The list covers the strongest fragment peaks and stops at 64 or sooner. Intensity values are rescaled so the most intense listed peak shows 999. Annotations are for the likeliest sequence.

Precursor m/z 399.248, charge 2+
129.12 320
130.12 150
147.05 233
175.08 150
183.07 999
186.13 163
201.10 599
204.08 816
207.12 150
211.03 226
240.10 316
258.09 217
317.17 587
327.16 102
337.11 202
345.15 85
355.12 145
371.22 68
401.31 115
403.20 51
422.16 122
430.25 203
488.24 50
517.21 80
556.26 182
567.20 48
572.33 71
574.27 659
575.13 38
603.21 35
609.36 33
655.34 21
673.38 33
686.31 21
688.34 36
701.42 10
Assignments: y1-H2O = 129.12, y1 = 147.05, b2 = 183.07, y2-H2O = 186.13, y2 = 204.08, y3 = 317.17, y4 = 430.25, y7 = 686.31
First choice: (pyro)-QAKGILGK (99%)
Molecular formula: C36H64N10O10
Intensity explained: 46%
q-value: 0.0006
Source protein: Protein unc-13 homolog D (Unc13d, B2RUP2)
Protein positions: 118-125
Order not fixed by the main ion series: K3-G4

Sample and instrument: Peptides were generated by digestion with trypsin. Run on Orbitrap Fusion, fragmented with HCD. Fragment tolerance: 0.5 m/z.